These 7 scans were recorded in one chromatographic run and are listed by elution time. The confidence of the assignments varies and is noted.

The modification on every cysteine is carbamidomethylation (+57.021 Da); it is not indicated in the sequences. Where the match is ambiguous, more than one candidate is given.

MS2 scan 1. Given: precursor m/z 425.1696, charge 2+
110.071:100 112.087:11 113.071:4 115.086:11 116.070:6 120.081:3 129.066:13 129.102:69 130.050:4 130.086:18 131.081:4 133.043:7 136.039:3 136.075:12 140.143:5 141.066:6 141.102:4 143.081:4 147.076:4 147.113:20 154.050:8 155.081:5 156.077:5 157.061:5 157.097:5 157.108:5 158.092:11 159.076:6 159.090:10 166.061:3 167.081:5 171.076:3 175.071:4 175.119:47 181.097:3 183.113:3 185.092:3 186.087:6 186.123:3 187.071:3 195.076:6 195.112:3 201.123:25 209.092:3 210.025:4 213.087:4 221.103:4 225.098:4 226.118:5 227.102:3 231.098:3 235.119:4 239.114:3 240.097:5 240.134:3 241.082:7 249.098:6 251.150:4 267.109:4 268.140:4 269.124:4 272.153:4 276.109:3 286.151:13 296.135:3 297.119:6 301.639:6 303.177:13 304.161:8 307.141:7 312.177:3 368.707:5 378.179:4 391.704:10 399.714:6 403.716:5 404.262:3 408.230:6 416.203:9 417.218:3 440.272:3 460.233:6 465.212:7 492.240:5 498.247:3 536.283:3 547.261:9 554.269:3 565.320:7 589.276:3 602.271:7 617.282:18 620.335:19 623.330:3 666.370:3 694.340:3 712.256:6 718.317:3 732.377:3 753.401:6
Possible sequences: {"SCHSACK": "likely"}
Neutral mass: 848.325 Da
Marked peaks:
H immonium: 110.071
y1-H2O: 129.102
y1: 147.113
y1-NH3: 130.086
y4: 465.212
y2: 307.141
y5: 602.271
C(cam) immonium: 133.043
y5²⁺: 301.639
y3: 378.179
int HSA: 296.135

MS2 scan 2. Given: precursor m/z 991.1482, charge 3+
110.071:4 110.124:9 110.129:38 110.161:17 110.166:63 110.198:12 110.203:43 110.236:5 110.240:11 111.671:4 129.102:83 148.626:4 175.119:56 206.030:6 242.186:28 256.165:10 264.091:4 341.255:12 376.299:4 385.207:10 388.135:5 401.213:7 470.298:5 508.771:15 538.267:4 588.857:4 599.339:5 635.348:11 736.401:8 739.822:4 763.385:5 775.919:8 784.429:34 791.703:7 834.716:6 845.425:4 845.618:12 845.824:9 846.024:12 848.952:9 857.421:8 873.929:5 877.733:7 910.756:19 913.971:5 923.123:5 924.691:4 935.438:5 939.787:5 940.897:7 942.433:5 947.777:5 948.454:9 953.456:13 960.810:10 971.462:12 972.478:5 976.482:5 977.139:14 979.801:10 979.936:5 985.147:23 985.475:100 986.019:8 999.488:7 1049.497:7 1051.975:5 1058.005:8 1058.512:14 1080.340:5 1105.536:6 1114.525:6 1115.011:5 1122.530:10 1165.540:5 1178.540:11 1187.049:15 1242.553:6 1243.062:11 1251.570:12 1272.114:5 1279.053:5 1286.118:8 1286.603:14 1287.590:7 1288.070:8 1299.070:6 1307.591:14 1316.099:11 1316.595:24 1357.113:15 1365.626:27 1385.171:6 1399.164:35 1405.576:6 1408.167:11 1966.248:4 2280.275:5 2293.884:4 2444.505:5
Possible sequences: {"LKVEEEEECEEGQIPRPRPQHPER": "near certain"}
Chemical formula: C124H199N39O44S
Calculated monoisotopic mass: 2970.4254 Da
Explained intensity: 48%
Bonds covered: 15 of 23
Neutral mass: 2970.423 Da
Marked peaks:
prec-NH3³⁺: 985.475
y1: 175.119
b23²⁺: 1399.164
y13²⁺: 784.429
b2: 242.186
y22²⁺: 1365.626
y21²⁺ isotope: 1316.595
prec-H2O³⁺: 985.147
y22³⁺: 910.756
y19²⁺: 1187.049
y8²⁺: 508.771
y22-NH3²⁺: 1357.113
y17²⁺ isotope: 1058.512
y21-NH3²⁺: 1307.591
y23³⁺: 953.456
b3: 341.255
y20²⁺: 1251.570
y19-NH3²⁺: 1178.540
y10²⁺: 635.348
y21²⁺: 1316.099
y20-NH3²⁺: 1243.062
y18²⁺: 1122.530
y14²⁺: 848.952
b7: 857.421
y13-NH3²⁺: 775.919
y17²⁺: 1058.005
b21²⁺: 1286.118
y17-NH3²⁺: 1049.497
y21³⁺: 877.733
y3: 401.213
y6: 763.385
b4: 470.298
b5: 599.339
int EEE: 388.135
y4: 538.267
H immonium: 110.071

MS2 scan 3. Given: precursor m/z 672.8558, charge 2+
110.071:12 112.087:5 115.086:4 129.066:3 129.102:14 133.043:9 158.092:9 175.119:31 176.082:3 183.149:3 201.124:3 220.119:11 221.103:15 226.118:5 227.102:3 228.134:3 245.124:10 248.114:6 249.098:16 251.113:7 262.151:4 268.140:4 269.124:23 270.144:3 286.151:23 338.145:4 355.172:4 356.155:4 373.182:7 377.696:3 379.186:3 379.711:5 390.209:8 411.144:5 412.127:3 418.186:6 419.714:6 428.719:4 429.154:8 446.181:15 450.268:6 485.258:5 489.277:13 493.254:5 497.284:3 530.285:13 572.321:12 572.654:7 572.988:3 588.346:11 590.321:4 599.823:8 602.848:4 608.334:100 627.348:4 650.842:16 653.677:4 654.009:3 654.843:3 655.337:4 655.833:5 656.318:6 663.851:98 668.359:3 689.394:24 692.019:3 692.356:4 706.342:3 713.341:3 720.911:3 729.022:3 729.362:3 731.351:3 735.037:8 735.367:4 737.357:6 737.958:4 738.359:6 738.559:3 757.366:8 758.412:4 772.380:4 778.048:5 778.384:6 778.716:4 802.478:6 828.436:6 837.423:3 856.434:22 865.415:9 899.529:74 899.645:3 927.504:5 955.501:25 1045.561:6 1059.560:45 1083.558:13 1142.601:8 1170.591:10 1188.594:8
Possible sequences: {"ERCPLTVVQSR": "near certain"}
Chemical formula: C55H97N19O18S
Calculated monoisotopic mass: 1343.6980 Da
Explained intensity: 67%
Bonds covered: 10 of 10
Neutral mass: 1343.697 Da
Marked peaks:
y10²⁺: 608.334
prec-H2O²⁺: 663.851
y8: 899.529
y9: 1059.560
y1: 175.119
b8: 955.501
y6: 689.394
b2-NH3: 269.124
b2: 286.151
b7: 856.434
b3: 446.181
b9: 1083.558
y9²⁺: 530.285
y4: 489.277
y5: 588.346
b10: 1170.591
y2-NH3: 245.124
C(cam) immonium: 133.043
y1-NH3: 158.092
y10-NH3²⁺: 599.823
b6: 757.366
y3: 390.209
b3-NH3: 429.154
a10: 1142.601
y3-NH3: 373.182
a3: 418.186
y7: 802.478
b5: 656.318
y8²⁺: 450.268
a7: 828.436
b7-H2O²⁺: 419.714
R-NH3 immonium: 112.087
a8: 927.504
y2: 262.151
b7²⁺: 428.719
b2-H2O: 268.140
int VQ: 228.134
b6²⁺: 379.186
int TV: 201.124

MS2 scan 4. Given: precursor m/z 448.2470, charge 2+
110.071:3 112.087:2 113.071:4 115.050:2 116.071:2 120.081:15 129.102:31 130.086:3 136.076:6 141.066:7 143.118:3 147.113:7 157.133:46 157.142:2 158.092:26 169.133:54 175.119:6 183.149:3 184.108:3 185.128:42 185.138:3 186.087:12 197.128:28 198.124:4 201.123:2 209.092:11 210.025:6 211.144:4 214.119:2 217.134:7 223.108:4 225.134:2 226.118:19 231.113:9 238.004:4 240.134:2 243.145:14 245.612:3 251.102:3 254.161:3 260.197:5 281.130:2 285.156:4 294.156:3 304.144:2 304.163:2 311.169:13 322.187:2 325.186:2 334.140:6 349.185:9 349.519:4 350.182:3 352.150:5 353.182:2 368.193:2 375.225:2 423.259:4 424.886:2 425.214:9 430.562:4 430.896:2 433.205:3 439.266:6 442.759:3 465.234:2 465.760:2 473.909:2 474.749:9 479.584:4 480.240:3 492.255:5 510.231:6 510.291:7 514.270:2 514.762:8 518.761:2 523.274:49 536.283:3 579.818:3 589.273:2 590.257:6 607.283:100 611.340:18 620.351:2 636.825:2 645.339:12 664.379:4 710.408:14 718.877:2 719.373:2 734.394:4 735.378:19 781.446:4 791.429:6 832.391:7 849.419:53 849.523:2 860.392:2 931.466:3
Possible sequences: {"NAVTSYLK": "very likely"}
Chemical formula: C40H66N10O13
Calculated monoisotopic mass: 894.4811 Da
Explained intensity: 16%
Bonds covered: 7 of 7
Neutral mass: 894.479 Da
Marked peaks:
y1-H2O: 129.102
a2: 158.092
y5: 611.340
y6: 710.408
b2: 186.087
y4: 510.291
y1: 147.113
Y immonium: 136.076
y2: 260.197
b3: 285.156
y3: 423.259
y7: 781.446
y1-NH3: 130.086
b4-H2O: 368.193

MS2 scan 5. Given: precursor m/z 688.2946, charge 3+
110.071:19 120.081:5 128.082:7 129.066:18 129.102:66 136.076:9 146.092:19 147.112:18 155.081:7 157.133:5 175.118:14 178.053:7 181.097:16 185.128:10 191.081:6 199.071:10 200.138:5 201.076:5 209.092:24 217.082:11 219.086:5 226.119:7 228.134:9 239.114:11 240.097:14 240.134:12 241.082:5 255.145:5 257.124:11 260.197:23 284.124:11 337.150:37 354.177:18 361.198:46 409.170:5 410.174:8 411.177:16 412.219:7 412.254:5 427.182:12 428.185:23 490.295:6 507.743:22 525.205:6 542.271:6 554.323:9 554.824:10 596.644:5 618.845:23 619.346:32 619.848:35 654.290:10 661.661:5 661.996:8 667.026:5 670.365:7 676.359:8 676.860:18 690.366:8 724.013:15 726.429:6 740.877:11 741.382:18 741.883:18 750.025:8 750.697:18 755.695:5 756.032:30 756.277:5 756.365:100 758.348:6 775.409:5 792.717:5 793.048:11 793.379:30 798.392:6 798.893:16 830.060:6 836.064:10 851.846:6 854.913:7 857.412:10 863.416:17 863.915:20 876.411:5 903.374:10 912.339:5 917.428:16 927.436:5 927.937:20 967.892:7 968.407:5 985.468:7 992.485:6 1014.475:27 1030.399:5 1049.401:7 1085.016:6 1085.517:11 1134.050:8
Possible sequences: {"KEQ(deam)YSCDHPPASWDWR": "very likely"}
Chemical formula: C91H123N25O29S
Calculated monoisotopic mass: 2061.8639 Da
Explained intensity: 15%
Bonds covered: 7 of 15
Neutral mass: 2061.862 Da
Marked peaks:
y2: 361.198
y8: 1014.475
y8²⁺: 507.743
H immonium: 110.071
y7: 917.428
y1: 175.118
b2-H2O: 240.134
y14²⁺: 903.374
Y immonium: 136.076
b8: 1049.401
y15²⁺: 967.892
b14²⁺: 851.846
b8²⁺: 525.205
b7: 912.339

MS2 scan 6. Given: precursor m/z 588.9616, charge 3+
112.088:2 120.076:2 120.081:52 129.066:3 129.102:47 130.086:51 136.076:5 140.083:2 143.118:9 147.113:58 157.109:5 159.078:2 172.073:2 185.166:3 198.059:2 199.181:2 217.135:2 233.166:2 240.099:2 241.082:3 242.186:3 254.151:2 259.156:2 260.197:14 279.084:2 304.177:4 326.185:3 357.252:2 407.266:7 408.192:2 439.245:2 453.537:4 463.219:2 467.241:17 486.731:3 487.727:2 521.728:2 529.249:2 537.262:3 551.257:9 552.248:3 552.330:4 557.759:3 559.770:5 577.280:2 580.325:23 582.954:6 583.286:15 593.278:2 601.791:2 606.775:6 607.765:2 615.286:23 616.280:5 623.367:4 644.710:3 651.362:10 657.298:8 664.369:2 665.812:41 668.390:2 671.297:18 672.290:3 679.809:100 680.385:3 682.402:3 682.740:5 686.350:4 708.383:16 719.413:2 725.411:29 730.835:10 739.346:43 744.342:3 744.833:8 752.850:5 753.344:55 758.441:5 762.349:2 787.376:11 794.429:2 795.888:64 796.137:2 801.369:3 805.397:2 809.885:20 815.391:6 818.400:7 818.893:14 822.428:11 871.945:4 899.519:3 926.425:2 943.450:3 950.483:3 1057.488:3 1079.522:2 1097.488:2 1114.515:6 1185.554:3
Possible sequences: {"RFYLAGNQEQEFLK and a sodium ion in place of a proton (+21.982 Da), position not fixed by the fragments": "very likely"}
Neutral mass: 1763.863 Da
Marked peaks:
b11²⁺: 679.809
y13-H2O²⁺: 795.888
y1: 147.113
b12²⁺: 753.344
F immonium: 120.081
y1-NH3: 130.086
y1-H2O: 129.102
b4: 580.325
b10²⁺: 615.286
b13²⁺: 809.885
b11-NH3²⁺: 671.297
b3: 467.241
b6: 708.383
prec-NH3³⁺: 583.286
y2: 260.197
b7: 822.428
b5: 651.362
b9²⁺: 551.257
b12-NH3²⁺: 744.833
y3: 407.266
prec-H2O³⁺: 582.954
y6: 815.391
y9: 1114.515
b10-NH3²⁺: 606.775
Y immonium: 136.076
a4: 552.330
a5: 623.367
b2: 304.177
y7: 943.450
b13-NH3²⁺: 801.369
b12-H2O²⁺: 744.342
y2-H2O: 242.186
a6: 680.385
int AG: 129.066
b8: 950.483
y8: 1057.488
y10: 1185.554
y9²⁺: 557.759
b5²⁺: 326.185
int GN: 172.073
y8²⁺: 529.249
y10²⁺: 593.278
a7: 794.429
a3: 439.245
R-NH3 immonium: 112.088
y7-NH3: 926.425
b7-NH3: 805.397
y9-NH3: 1097.488
y7-H2O²⁺: 463.219
y5: 664.369

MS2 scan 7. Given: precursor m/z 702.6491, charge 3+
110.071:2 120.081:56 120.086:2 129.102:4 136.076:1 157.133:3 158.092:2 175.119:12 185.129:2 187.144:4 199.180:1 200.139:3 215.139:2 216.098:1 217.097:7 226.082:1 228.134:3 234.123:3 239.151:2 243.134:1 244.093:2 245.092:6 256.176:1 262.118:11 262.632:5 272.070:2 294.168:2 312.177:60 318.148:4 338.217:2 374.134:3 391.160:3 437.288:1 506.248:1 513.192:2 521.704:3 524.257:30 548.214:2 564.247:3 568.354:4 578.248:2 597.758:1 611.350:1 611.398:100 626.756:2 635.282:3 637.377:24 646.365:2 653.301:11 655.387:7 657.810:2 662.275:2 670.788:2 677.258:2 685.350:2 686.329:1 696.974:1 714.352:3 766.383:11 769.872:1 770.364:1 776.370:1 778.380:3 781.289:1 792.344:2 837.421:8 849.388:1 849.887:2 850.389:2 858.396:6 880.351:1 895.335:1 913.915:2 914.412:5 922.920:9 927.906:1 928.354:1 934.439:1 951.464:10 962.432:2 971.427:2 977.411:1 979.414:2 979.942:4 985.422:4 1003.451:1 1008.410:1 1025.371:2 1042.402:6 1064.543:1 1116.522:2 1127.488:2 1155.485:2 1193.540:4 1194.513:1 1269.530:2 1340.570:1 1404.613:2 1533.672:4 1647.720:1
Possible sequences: unidentified
Neutral mass: 2104.925 Da

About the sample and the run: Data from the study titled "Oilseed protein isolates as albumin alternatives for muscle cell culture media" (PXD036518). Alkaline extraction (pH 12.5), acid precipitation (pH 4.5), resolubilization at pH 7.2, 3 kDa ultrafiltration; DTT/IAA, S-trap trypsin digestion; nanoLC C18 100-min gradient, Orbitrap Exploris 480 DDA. The sample: organism: Glycine max; material: soybean protein isolate; extract: alkaline extraction, acid precipitation, soluble at pH 7.2, ultrafiltration 3 kDa. The protease used was trypsin. The instrument in this experiment was Orbitrap Exploris 480; ions were fragmented by HCD.